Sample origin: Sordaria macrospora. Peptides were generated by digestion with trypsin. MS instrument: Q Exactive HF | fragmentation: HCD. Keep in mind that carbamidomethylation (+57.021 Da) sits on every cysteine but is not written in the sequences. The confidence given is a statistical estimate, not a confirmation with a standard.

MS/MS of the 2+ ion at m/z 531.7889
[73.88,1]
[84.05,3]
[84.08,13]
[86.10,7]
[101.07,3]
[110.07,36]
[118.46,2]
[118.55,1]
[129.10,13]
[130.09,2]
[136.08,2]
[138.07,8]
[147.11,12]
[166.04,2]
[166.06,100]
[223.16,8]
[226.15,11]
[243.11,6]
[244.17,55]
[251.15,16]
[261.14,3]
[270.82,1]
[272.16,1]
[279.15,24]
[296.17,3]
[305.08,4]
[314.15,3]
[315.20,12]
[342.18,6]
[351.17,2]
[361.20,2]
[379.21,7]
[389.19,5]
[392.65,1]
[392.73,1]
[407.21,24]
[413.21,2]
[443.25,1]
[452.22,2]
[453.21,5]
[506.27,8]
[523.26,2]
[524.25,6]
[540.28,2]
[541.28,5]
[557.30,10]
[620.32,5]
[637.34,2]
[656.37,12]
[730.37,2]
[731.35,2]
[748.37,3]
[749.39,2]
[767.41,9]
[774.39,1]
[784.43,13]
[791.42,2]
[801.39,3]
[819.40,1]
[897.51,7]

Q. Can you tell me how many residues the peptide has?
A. It contains 9 residues.

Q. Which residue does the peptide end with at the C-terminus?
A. Lysine [K].

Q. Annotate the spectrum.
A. [(147.11, "y1"), (244.17, "y2"), (315.20, "y3"), (557.30, "y5"), (656.37, "y6"), (784.43, "y7"), (897.51, "y8"), (166.06, "b1"), (279.15, "b2"), (407.21, "b3"), (506.27, "b4"), (620.32, "b5"), (748.37, "b6"), (819.40, "b7"), (129.10, "y1-H2O"), (130.09, "y1-NH3"), (226.15, "y2-H2O"), (540.28, "y5-NH3"), (767.41, "y7-NH3"), (261.14, "b2-H2O"), (389.19, "b3-H2O"), (730.37, "b6-H2O"), (731.35, "b6-NH3"), (801.39, "b7-H2O"), (138.07, "a1"), (251.15, "a2"), (379.21, "a3"), (791.42, "a7"), (243.11, "int(NQ)"), (314.15, "int(NQA)"), (342.18, "int(QVN)"), (413.21, "int(VNQA)"), (84.05, "imm. Q-NH3"), (84.08, "imm. K-NH3"), (86.10, "imm. L/I"), (101.07, "imm. Q"), (110.07, "imm. H")]

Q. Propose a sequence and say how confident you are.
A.
#1 [+27.9949]-HIQVNQAPK 90%

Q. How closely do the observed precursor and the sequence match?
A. We calculate m/z 531.7882, so the error is +1.4 ppm.

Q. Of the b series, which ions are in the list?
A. b1, b2, b3, b4, b5, b6 and b7.